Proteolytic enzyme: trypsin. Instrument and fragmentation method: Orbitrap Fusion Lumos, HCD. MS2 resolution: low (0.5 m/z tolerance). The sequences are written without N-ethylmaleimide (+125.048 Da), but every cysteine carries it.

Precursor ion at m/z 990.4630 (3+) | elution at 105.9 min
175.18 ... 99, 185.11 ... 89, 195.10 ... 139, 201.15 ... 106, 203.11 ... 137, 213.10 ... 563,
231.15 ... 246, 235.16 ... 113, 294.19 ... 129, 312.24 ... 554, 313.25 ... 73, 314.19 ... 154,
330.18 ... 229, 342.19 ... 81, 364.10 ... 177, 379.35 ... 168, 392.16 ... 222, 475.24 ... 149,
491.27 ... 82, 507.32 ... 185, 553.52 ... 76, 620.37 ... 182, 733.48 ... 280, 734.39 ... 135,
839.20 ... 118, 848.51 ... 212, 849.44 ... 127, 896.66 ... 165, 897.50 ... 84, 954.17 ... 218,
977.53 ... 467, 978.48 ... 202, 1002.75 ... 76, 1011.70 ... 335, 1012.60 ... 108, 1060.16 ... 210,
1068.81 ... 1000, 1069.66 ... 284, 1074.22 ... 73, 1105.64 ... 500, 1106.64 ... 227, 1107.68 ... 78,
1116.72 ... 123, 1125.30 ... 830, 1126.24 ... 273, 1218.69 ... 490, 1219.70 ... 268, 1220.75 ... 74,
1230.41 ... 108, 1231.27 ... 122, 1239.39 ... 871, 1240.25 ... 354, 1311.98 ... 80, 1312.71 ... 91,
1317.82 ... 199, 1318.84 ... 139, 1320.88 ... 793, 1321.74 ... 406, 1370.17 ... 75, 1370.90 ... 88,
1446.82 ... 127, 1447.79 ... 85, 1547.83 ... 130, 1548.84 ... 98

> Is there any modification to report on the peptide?
No, none to report.

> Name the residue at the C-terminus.
R (arginine).

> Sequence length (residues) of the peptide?
Length: 24 residues.

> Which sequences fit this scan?
ETVYCLNDDDETEVLKEDIIQGFR
Estimated confidence: 99%
Competing matches: n/a

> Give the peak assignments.
mz,ion
1068.81,y18 2+
1239.39,y20 2+
1125.30,y19 2+
1320.88,y21 2+
213.10,b2-H2O
312.24,b3-H2O
1105.64,y9
1218.69,y10
977.53,y8
1011.70,y17 2+
733.48,y6
1219.70,y10 M+1
231.15,b2
330.18,b3
1106.64,y9 M+1
954.17,y16 2+
848.51,y7
978.48,y8 M+1
1317.82,y11
507.32,y4
620.37,y5
379.35,y3
896.66,y15 2+
475.24,b4-H2O
1318.84,y11 M+1
203.11,a2
734.39,y6 M+1
1547.83,y13
1446.82,y12
849.44,y7 M+1
839.20,y14 2+
175.18,y1
1548.84,y13 M+1
1447.79,y12 M+1
1002.75,y17-H2O 2+
553.52,y9 2+
1370.17,y22 2+

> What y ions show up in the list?
y1, y3, y4, y5, y6, y7, y8, y9, y10, y11, y12, y13, y14, y15, y16, y17, y18, y19, y20, y21 and y22.

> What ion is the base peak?
The peak at m/z 1068.81 comes from y18 2+, that is, the last 18 residues (NDDDETEVLKEDIIQGFR), charge 2+.